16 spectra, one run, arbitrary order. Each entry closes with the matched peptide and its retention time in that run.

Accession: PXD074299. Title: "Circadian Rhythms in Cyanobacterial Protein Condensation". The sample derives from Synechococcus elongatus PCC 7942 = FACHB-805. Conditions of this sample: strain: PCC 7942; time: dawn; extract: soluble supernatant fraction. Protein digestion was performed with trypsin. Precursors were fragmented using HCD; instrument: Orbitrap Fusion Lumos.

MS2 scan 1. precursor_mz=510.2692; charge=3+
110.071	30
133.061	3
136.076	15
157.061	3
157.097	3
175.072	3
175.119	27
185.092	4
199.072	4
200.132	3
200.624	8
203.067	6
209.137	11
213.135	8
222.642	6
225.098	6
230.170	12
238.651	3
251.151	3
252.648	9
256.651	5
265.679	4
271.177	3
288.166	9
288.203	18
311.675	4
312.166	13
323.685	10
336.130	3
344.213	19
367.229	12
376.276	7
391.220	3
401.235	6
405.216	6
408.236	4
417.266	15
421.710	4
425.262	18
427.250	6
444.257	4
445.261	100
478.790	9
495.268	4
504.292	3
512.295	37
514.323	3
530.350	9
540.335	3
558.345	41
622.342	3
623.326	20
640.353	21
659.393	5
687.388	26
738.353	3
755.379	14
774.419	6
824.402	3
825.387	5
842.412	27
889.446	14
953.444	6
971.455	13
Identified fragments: {"immonium H": 110.07, "internal SD-CO": 175.07, "y1": 175.12, "internal SD": 203.07, "y3^2+": 213.14, "internal SH": 225.10, "cleaved tag": 230.17, "internal HL": 251.15, "y4^2+": 256.65, "y2-NH3": 271.18, "y2": 288.20, "y5-H2O^2+": 311.68, "y5-NH3^2+": 312.17, "b1": 344.21, "y3-NH3": 408.24, "a2": 417.27, "y7^2+": 421.71, "y3": 425.26, "b2-H2O": 427.25, "b2": 445.26, "y4-NH3": 495.27, "y4": 512.30, "a3": 530.35, "b3-H2O": 540.34, "b3": 558.35, "y5-H2O": 622.34, "y5-NH3": 623.33, "y5": 640.35, "a4": 659.39, "b4": 687.39, "y6-NH3": 738.35, "y6": 755.38, "b5": 774.42, "y7-H2O": 824.40, "y7-NH3": 825.39, "y7": 842.41, "b6": 889.45, "y8-H2O": 953.44, "y8": 971.46}
Likeliest peptide: [TMT6plex]-NTLESDQSHLR
Confidence: 0.99
Lower-ranked matches: n/a
Recorded at 54.9 min

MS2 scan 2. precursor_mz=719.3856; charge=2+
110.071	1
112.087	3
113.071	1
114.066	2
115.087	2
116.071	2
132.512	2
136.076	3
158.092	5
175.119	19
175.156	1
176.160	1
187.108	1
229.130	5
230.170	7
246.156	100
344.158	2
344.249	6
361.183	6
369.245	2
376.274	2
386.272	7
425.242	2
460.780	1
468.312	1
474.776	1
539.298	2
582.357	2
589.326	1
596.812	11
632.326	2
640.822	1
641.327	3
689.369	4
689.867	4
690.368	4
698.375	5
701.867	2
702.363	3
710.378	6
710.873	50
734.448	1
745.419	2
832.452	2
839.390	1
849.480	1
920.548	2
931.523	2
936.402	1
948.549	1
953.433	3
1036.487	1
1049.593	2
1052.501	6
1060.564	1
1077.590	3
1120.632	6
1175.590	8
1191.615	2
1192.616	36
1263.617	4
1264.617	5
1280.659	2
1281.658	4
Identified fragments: {"immonium R-NH3": 112.09, "immonium Y": 136.08, "y1-NH3": 158.09, "y1": 175.12, "internal SV": 187.11, "y2-NH3": 229.13, "cleaved tag": 230.17, "y2": 246.16, "y3-NH3": 344.16, "y3": 361.18, "b1": 386.27, "b5^2+": 425.24, "b2-NH3": 468.31, "b6^2+": 474.78, "b7^2+": 539.30, "b3-NH3": 582.36, "b8^2+": 596.81, "b9^2+": 632.33, "prec-H2O^2+": 710.38, "prec-NH3^2+": 710.87, "b4-NH3": 745.42, "b5-NH3": 832.45, "y7": 839.39, "b5": 849.48, "a6": 920.55, "b6-NH3": 931.52, "y8-NH3": 936.40, "b6": 948.55, "y8": 953.43, "a7": 1049.59, "y9": 1052.50, "b7-NH3": 1060.56, "b7": 1077.59, "b8-NH3": 1175.59, "b8": 1192.62}
Likeliest peptide: [TMT6plex]-RVNYSVEDAR
Confidence: 0.99
Lower-ranked matches: n/a
Recorded at 55.7 min

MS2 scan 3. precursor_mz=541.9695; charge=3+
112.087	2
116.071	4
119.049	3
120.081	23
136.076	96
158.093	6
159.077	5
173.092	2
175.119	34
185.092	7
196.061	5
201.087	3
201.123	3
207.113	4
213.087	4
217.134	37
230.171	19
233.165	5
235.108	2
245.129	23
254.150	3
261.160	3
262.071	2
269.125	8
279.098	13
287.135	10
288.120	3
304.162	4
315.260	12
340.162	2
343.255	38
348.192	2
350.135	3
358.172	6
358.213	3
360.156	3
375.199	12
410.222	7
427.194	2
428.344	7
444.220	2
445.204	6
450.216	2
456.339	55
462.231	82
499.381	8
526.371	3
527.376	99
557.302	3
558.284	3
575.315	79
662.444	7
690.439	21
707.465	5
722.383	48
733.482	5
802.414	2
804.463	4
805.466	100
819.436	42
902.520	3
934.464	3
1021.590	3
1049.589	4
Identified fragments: {"immonium R-NH3": 112.09, "immonium F": 120.08, "immonium Y": 136.08, "y1-NH3": 158.09, "internal SA": 159.08, "internal AE-CO": 173.09, "y1": 175.12, "internal DP-CO": 185.09, "internal AE": 201.09, "internal IS": 201.12, "internal AY-CO": 207.11, "internal DP": 213.09, "internal PF-CO": 217.13, "cleaved tag": 230.17, "internal FI-CO": 233.17, "internal AY": 235.11, "internal PF": 245.13, "internal FI": 261.16, "internal YD": 279.10, "y2-NH3": 287.14, "internal SAE": 288.12, "y2": 304.16, "a1": 315.26, "b1": 343.26, "internal LAY": 348.19, "internal AYD": 350.14, "y3-NH3": 358.17, "internal PFI": 358.21, "internal DPF": 360.16, "y3": 375.20, "y7^2+": 410.22, "a2": 428.34, "y4-H2O": 444.22, "y4-NH3": 445.20, "b2": 456.34, "y4": 462.23, "a3": 499.38, "b3": 527.38, "y5-H2O": 557.30, "y5-NH3": 558.28, "y5": 575.32, "a4": 662.44, "b4": 690.44, "y6": 722.38, "y7-NH3": 802.41, "b5": 805.47, "y7": 819.44, "b6": 902.52, "y8": 934.46, "a7": 1021.59, "b7": 1049.59}
Likeliest peptide: [TMT6plex]-LLAYDPFISAER
Confidence: 0.99
Lower-ranked matches: n/a
Recorded at 88.9 min

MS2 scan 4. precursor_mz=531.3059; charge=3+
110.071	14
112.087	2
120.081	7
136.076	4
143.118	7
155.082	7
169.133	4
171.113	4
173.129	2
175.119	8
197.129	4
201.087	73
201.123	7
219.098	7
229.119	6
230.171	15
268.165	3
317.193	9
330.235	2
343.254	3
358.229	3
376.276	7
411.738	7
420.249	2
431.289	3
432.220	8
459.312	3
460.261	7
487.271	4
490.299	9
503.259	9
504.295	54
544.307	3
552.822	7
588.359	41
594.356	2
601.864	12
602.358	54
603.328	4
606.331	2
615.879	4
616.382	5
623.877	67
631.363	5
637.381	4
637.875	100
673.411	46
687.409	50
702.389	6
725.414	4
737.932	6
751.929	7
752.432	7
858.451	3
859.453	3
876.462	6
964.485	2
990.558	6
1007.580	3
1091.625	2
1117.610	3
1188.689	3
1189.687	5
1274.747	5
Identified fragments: {"immonium R-NH3": 112.09, "internal VA-CO": 143.12, "internal PV-CO": 169.13, "internal VA": 171.11, "internal PV": 197.13, "y2-H2O": 201.09, "internal EV-CO": 201.12, "y2": 219.10, "internal EV": 229.12, "cleaved tag": 230.17, "internal APV": 268.17, "a1": 330.24, "b1": 358.23, "b5-NH3^2+": 411.74, "b5^2+": 420.25, "b6-NH3^2+": 460.26, "b2": 487.27, "b7^2+": 504.30, "b8-NH3^2+": 544.31, "b8^2+": 552.82, "b9^2+": 602.36, "b10^2+": 637.88, "b11^2+": 687.41, "b4-NH3": 725.41, "b12^2+": 751.93, "b12^2+ isotope": 752.43, "b7-NH3": 990.56, "b7": 1007.58, "b10": 1274.75}
Likeliest peptide: [TMT6plex]-QEVRPPAPVAVEA
Confidence: 0.99
Lower-ranked matches: n/a
Recorded at 63.1 min

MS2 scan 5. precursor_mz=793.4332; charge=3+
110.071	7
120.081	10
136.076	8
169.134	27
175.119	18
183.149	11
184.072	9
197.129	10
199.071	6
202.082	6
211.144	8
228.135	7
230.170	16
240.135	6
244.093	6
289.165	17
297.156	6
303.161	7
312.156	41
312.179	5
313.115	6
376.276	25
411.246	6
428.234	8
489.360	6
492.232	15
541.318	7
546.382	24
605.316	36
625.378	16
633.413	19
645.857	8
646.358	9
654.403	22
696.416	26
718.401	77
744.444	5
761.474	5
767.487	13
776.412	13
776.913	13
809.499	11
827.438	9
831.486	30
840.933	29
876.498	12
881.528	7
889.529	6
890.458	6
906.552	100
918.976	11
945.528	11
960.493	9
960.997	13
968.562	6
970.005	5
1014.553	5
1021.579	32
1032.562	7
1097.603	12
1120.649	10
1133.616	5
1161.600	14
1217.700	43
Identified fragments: {"immonium H": 110.07, "internal PV-CO": 169.13, "y1": 175.12, "internal PL-CO": 183.15, "internal NS-H2O": 184.07, "internal PV": 197.13, "internal NS": 202.08, "internal PL": 211.14, "internal IN": 228.14, "cleaved tag": 230.17, "internal PVD": 312.16, "y2": 312.18, "y3": 411.25, "b2-CH4SO": 428.23, "b2": 492.23, "b3-CH4SO": 541.32, "b3": 605.32, "y5": 625.38, "b4-CH4SO": 654.40, "y6": 696.42, "b4": 718.40, "b5-CH4SO": 767.49, "y7": 809.50, "b5": 831.49, "b6-CH4SO": 881.53, "y8-NH3": 889.53, "y8": 906.55, "b6": 945.53, "b7-CH4SO": 968.56, "b7-H2O": 1014.55, "y9": 1021.58, "b7": 1032.56, "b8-CH4SO": 1097.60, "y10": 1120.65, "a8": 1133.62, "b8": 1161.60, "y11": 1217.70}
Likeliest peptide: [TMT6plex]-M[Oxidation]DILINSEPVDPLATIVHR
Confidence: 0.99
Lower-ranked matches: n/a
Recorded at 82.6 min

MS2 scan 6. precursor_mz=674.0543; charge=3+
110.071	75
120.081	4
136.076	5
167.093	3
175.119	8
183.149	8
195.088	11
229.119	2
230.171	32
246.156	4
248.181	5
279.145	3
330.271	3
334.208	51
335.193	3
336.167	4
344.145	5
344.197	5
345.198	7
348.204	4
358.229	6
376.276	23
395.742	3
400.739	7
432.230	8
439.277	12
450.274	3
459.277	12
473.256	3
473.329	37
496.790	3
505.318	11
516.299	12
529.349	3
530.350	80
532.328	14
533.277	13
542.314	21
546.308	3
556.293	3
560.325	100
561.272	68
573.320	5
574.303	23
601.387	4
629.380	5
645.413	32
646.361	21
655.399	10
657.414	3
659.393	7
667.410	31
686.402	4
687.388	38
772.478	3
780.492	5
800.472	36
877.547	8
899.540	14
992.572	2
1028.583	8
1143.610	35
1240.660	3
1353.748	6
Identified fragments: {"immonium H": 110.07, "internal HG-CO": 167.09, "internal HG": 195.09, "internal VE": 229.12, "cleaved tag": 230.17, "y4^2+": 334.21, "internal VED": 344.15, "b1": 345.20, "internal PIH": 348.20, "y1": 376.28, "y6^2+": 439.28, "b2": 473.26, "y2": 473.33, "y7^2+": 496.79, "y3": 530.35, "a3": 546.31, "b3-H2O": 556.29, "b3": 574.30, "a4": 659.39, "y4": 667.41, "b4": 687.39, "a5": 772.48, "y5": 780.49, "b5": 800.47, "y6": 877.55, "b6": 899.54, "y7": 992.57, "b7": 1028.58, "b8": 1143.61, "b9": 1240.66, "b10": 1353.75}
Likeliest peptide: [TMT6plex]-DQTIIVEDPIHGPK[TMT6plex]
Confidence: 0.99
Lower-ranked matches: n/a
Recorded at 69.3 min

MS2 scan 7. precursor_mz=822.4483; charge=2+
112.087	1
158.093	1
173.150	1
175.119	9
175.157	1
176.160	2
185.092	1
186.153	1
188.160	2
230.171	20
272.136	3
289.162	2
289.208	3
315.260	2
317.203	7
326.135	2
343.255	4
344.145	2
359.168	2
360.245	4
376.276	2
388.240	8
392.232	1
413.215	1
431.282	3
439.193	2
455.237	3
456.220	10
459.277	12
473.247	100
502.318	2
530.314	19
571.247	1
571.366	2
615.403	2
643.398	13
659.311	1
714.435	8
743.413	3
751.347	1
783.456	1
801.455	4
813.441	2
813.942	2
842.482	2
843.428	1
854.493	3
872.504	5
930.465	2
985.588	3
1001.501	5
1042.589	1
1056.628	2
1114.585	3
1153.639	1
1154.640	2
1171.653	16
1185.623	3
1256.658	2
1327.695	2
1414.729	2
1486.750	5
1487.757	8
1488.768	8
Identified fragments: {"immonium R-NH3": 112.09, "y1-NH3": 158.09, "y1": 175.12, "internal PS": 185.09, "cleaved tag": 230.17, "y2-NH3": 272.14, "y2": 289.16, "a1": 289.21, "b1": 317.20, "y3-NH3": 359.17, "a2": 360.25, "b2": 388.24, "y8-H2O^2+": 413.22, "a3": 431.28, "y4-H2O": 455.24, "y4-NH3": 456.22, "b3": 459.28, "y4": 473.25, "a4": 502.32, "b4": 530.31, "y5-NH3": 571.25, "a5": 615.40, "b5": 643.40, "y6": 659.31, "b6": 714.44, "b7-H2O": 783.46, "prec-H2O^2+": 813.44, "prec-NH3^2+": 813.94, "y8": 843.43, "b8-H2O": 854.49, "b8": 872.50, "y9": 930.47, "b9": 985.59, "y10": 1001.50, "b10": 1056.63, "y11": 1114.59, "b11-H2O": 1153.64, "b11-H2O isotope": 1154.64, "b11": 1171.65, "y12": 1185.62, "y13": 1256.66, "y14": 1327.70}
Likeliest peptide: [TMT6plex]-SAAAIASALADPSNR
Confidence: 0.99
Lower-ranked matches: n/a
Recorded at 72.8 min

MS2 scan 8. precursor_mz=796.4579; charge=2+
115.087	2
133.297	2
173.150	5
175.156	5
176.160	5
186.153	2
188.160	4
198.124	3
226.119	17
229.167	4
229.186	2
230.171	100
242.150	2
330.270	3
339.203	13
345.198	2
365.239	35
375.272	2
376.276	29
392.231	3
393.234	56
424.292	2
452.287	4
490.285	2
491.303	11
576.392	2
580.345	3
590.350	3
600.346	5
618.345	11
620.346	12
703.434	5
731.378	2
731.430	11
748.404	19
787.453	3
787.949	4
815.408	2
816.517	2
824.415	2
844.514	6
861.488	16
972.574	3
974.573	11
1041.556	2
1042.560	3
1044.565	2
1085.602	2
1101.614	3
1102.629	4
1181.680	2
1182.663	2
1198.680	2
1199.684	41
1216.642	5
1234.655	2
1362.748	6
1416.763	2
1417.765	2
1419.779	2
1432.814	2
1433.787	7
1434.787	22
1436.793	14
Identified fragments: {"internal PQ-CO": 198.12, "internal PQ": 226.12, "cleaved tag": 230.17, "internal QL": 242.15, "internal PQL": 339.20, "a1": 365.24, "y1": 376.28, "b1": 393.23, "internal PQLL": 452.29, "b2": 490.29, "y2": 491.30, "internal PQLLQ": 580.35, "a3": 590.35, "y8^2+": 600.35, "b3": 618.35, "y3": 620.35, "a4": 703.43, "y4-NH3": 731.38, "b4": 731.43, "y4": 748.40, "prec-H2O^2+": 787.45, "prec-NH3^2+": 787.95, "a5": 816.52, "b5": 844.51, "y5": 861.49, "b6": 972.57, "y6": 974.57, "y7-NH3": 1085.60, "b7": 1101.61, "y7": 1102.63, "y8-H2O": 1181.68, "y8-NH3": 1182.66, "y8": 1199.68, "b8": 1216.64}
Likeliest peptide: [TMT6plex]-YPQLLQEDK[TMT6plex]
Confidence: 0.99
Lower-ranked matches: n/a
Recorded at 71.0 min

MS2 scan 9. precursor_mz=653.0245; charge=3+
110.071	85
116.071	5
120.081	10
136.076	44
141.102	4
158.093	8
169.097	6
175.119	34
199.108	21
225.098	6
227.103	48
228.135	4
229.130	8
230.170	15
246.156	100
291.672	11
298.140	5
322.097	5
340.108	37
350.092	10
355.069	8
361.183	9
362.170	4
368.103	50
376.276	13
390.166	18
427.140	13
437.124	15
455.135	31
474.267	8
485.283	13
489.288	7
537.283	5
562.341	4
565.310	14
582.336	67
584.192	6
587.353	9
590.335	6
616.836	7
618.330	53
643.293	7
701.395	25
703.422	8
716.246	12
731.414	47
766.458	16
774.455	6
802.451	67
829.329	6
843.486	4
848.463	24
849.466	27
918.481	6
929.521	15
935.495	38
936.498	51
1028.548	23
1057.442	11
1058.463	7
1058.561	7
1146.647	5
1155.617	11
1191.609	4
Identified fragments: {"immonium Y": 136.08, "y1-NH3": 158.09, "y1": 175.12, "cleaved tag": 230.17, "y5^2+": 291.67, "internal APE": 298.14, "internal PEY": 390.17, "y4": 485.28, "b3": 489.29, "y5-NH3": 565.31, "y5": 582.34, "a4": 590.34, "b4": 618.33, "a5": 703.42, "b5": 731.41, "y7": 766.46, "a6": 774.46, "b6": 802.45, "y8": 929.52, "b8": 1028.55, "y9": 1058.56, "y10": 1155.62, "b9": 1191.61}
Likeliest peptide: [TMT6plex]-SATELAPEYLAPPVNR
Confidence: 0.99
Lower-ranked matches: n/a
Recorded at 72.0 min

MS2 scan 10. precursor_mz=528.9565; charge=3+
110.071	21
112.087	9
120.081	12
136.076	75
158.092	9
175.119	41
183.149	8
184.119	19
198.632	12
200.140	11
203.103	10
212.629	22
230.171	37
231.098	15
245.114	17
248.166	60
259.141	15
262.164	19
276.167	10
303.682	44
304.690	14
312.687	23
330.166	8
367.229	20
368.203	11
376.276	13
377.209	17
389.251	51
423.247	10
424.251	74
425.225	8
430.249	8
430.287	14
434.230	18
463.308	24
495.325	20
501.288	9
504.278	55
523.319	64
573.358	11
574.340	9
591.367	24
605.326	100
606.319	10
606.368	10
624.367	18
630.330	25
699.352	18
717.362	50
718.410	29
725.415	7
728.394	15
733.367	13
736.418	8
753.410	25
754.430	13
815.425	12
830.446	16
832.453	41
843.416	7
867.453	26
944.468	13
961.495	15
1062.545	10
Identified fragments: {"immonium H": 110.07, "immonium R-NH3": 112.09, "y1-NH3": 158.09, "y1": 175.12, "b1^2+": 184.12, "internal TE-CO": 203.10, "b2^2+": 212.63, "cleaved tag": 230.17, "internal TE": 231.10, "y2-NH3": 259.14, "b3^2+": 262.16, "y2": 276.17, "b4-H2O^2+": 303.68, "b4^2+": 312.69, "internal VTE": 330.17, "b1": 367.23, "b5-H2O^2+": 368.20, "b5^2+": 377.21, "y3": 389.25, "b2": 424.25, "b6-H2O^2+": 425.23, "b6^2+": 434.23, "a3": 495.33, "y4": 504.28, "b3": 523.32, "y5": 605.33, "y5 isotope": 606.32, "b4": 624.37, "y6": 718.41, "a5": 725.42, "b5": 753.41, "y7-NH3": 815.43, "y7": 832.45, "b6": 867.45, "y8-NH3": 944.47, "y8": 961.50, "y9": 1062.55}
Likeliest peptide: [TMT6plex]-HGVTENLTDLTR
Confidence: 0.99
Lower-ranked matches: n/a
Looks chimeric with: [TMT6plex]-AEAESLYQSK[TMT6plex] (3+), giving y1 376.28, b2 430.25, y2 463.31, b3 501.29, y3 591.37, b4 630.33, b5 717.36, y4 754.43, b6 830.45
Recorded at 63.3 min

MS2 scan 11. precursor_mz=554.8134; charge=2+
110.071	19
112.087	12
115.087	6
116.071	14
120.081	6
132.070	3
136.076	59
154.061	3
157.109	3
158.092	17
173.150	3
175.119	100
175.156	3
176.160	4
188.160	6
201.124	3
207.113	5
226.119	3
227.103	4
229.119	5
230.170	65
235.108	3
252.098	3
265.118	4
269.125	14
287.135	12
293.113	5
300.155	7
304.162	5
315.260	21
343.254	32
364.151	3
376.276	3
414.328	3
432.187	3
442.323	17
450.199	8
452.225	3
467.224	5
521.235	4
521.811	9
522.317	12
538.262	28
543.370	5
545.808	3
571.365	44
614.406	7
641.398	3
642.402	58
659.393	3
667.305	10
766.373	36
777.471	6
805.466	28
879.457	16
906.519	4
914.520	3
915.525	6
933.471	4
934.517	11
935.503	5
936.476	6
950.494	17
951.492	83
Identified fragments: {"immonium R-NH3": 112.09, "immonium Y": 136.08, "y1-H2O": 157.11, "y1-NH3": 158.09, "y1": 175.12, "internal VE-CO": 201.12, "internal AY-CO": 207.11, "internal VE": 229.12, "cleaved tag": 230.17, "internal AY": 235.11, "internal YE-CO": 265.12, "y2-NH3": 287.14, "internal YE": 293.11, "internal VEA": 300.16, "y2": 304.16, "a1": 315.26, "b1": 343.25, "internal EAY": 364.15, "a2": 414.33, "b2": 442.32, "y3-NH3": 450.20, "y3": 467.22, "y4-NH3": 521.24, "y4": 538.26, "a3": 543.37, "prec-H2O^2+": 545.81, "b3": 571.37, "a4": 614.41, "b4": 642.40, "y5": 667.31, "y6": 766.37, "a5": 777.47, "b5": 805.47, "a6": 906.52, "b6": 934.52}
Likeliest peptide: [TMT6plex]-IVEAYER
Confidence: 0.99
Lower-ranked matches: n/a
Recorded at 62.4 min

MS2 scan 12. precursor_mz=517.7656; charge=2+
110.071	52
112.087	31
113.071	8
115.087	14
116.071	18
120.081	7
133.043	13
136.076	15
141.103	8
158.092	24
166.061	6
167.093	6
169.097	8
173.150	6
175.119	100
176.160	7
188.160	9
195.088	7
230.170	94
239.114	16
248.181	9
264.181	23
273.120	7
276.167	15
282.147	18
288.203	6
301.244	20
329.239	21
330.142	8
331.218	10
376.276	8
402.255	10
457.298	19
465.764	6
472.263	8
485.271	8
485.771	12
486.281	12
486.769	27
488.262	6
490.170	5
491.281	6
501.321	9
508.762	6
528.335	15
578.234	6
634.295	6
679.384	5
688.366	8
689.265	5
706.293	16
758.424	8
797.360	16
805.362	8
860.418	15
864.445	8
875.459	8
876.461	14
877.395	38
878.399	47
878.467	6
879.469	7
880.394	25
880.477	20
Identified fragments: {"immonium R-NH3": 112.09, "immonium C(cam)": 133.04, "y1-NH3": 158.09, "y1": 175.12, "cleaved tag": 230.17, "y2-NH3": 273.12, "a1": 301.24, "b1": 329.24, "y3-NH3": 330.14, "b2": 457.30, "y4-NH3": 490.17, "prec-H2O^2+": 508.76, "b3": 528.34, "y5": 578.23, "b4": 688.37, "y6-NH3": 689.27, "y6": 706.29, "b6": 860.42}
Likeliest peptide: [TMT6plex]-VQAC[Carbamidomethyl]GDR
Confidence: 0.99
Lower-ranked matches: n/a
Recorded at 50.8 min

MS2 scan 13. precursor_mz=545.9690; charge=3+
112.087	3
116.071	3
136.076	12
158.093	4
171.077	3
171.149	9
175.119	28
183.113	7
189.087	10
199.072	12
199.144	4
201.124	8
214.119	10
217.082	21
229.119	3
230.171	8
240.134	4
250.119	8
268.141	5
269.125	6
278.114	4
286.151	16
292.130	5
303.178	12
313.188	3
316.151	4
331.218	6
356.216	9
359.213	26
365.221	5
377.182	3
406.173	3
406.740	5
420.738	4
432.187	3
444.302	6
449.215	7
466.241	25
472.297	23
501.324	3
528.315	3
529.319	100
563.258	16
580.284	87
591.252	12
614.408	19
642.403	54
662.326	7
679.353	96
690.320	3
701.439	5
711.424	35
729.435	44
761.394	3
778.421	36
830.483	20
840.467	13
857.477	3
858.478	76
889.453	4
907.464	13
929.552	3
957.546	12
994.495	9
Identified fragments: {"immonium R-NH3": 112.09, "immonium Y": 136.08, "y1-NH3": 158.09, "internal VV-CO": 171.15, "y1": 175.12, "internal LS-H2O": 183.11, "internal SE-CO": 189.09, "internal SE-H2O": 199.07, "internal VV": 199.14, "internal LS": 201.12, "internal VN": 214.12, "internal SE": 217.08, "internal EV": 229.12, "cleaved tag": 230.17, "internal NY-CO": 250.12, "internal NY": 278.11, "y2-NH3": 286.15, "internal YQ": 292.13, "y2": 303.18, "internal VVN": 313.19, "internal SEV": 316.15, "a1": 331.22, "b1": 359.21, "internal VNY": 377.18, "internal NYQ": 406.17, "a2": 444.30, "y3-NH3": 449.22, "y3": 466.24, "b2": 472.30, "a3": 501.32, "b3": 529.32, "y4-NH3": 563.26, "y4": 580.28, "a4": 614.41, "b4": 642.40, "y5-NH3": 662.33, "y5": 679.35, "a5": 701.44, "b5-H2O": 711.42, "b5": 729.44, "y6-NH3": 761.39, "y6": 778.42, "a6": 830.48, "b6-H2O": 840.47, "b6": 858.48, "y7-H2O": 889.45, "y7": 907.46, "a7": 929.55, "b7": 957.55, "y8": 994.50}
Likeliest peptide: [TMT6plex]-ELGLSEVVNYQR
Confidence: 0.99
Lower-ranked matches: n/a
Recorded at 72.9 min

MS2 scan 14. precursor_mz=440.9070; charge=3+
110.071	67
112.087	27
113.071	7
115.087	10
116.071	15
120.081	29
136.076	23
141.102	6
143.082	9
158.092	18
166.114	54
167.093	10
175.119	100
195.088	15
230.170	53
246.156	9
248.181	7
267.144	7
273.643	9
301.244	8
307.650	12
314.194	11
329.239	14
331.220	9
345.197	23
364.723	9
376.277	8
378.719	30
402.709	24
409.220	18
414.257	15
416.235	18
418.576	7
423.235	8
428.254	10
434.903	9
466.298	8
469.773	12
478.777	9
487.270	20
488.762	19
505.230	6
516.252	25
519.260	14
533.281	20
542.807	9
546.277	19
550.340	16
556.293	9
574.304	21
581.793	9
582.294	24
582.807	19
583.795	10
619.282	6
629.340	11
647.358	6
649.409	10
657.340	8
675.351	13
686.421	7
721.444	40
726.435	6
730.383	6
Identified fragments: {"immonium R-NH3": 112.09, "y1-NH3": 158.09, "y2^2+": 166.11, "y1": 175.12, "cleaved tag": 230.17, "y4^2+": 267.14, "y2-NH3": 314.19, "y2": 331.22, "b1": 345.20, "b2": 416.24, "prec-H2O^3+": 434.90, "b3": 487.27, "y9^2+": 488.76, "y4-NH3": 516.25, "y4": 533.28, "b4-H2O": 556.29, "b4": 574.30, "y5-NH3": 629.34, "a5": 647.36, "b5-H2O": 657.34, "b5": 675.35, "y6-NH3": 730.38}
Likeliest peptide: [TMT6plex]-DAASTLSDRR
Confidence: 0.99
Lower-ranked matches: n/a
Recorded at 53.2 min

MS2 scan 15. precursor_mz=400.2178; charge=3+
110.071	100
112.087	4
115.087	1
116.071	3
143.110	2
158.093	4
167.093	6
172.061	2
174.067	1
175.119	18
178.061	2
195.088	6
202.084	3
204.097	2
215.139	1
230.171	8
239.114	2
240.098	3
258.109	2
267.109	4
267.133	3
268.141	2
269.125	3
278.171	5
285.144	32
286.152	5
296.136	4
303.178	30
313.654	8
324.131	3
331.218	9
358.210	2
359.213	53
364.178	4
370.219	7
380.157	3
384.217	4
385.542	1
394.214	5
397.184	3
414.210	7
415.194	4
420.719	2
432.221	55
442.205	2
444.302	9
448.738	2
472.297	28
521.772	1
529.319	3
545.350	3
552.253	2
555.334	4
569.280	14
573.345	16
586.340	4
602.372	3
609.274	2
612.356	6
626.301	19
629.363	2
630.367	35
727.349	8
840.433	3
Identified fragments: {"immonium H": 110.07, "immonium R-NH3": 112.09, "y1-NH3": 158.09, "internal GH-CO": 167.09, "y1": 175.12, "internal GH": 195.09, "internal LT": 215.14, "cleaved tag": 230.17, "internal HE-CO": 239.11, "internal EQ-H2O": 240.10, "internal EQ": 258.11, "internal HE": 267.11, "y4^2+": 285.14, "y2-NH3": 286.15, "internal TGH": 296.14, "y2": 303.18, "y5^2+": 313.65, "internal GHE": 324.13, "a1": 331.22, "b1": 359.21, "y6^2+": 364.18, "b5^2+": 384.22, "prec-H2O^3+": 394.21, "y3-H2O": 414.21, "y3-NH3": 415.19, "y7^2+": 420.72, "y3": 432.22, "a2": 444.30, "b6^2+": 448.74, "b2": 472.30, "a3": 545.35, "y4-NH3": 552.25, "b3-H2O": 555.33, "y4": 569.28, "b3": 573.35, "a4": 602.37, "y5-NH3": 609.27, "b4-H2O": 612.36, "y5": 626.30, "b4": 630.37, "y6": 727.35, "y7": 840.43}
Likeliest peptide: [TMT6plex]-ELTGHEQR
Confidence: 0.99
Lower-ranked matches: n/a
Recorded at 50.8 min

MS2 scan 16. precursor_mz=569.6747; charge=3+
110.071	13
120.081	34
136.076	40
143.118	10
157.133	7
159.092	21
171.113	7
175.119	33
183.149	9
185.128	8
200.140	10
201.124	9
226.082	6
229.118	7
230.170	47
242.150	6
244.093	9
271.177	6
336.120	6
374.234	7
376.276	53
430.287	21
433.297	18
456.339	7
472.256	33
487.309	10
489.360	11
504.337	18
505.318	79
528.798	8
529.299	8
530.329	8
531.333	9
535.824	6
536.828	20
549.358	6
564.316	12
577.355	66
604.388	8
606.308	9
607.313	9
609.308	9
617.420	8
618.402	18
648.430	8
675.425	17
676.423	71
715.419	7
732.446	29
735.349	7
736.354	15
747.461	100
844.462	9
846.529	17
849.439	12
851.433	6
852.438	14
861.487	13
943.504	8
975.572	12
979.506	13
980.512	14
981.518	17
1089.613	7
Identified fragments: {"immonium F": 120.08, "internal VA-CO": 143.12, "internal VA": 171.11, "internal VE-CO": 201.12, "internal EN-H2O": 226.08, "internal VE": 229.12, "cleaved tag": 230.17, "internal EN": 244.09, "y1": 376.28, "b2": 430.29, "y2-H2O": 487.31, "y2": 505.32, "a3": 549.36, "b3": 577.36, "y3": 618.40, "a4": 648.43, "b4": 676.42, "y4-NH3": 715.42, "y4": 732.45, "b5": 747.46, "y5-NH3": 844.46, "b6": 846.53, "y5": 861.49, "b7": 975.57, "b8": 1089.61}
Likeliest peptide: [TMT6plex]-SLFVAVENIEK[TMT6plex]
Confidence: 0.99
Lower-ranked matches: n/a
Recorded at 85.1 min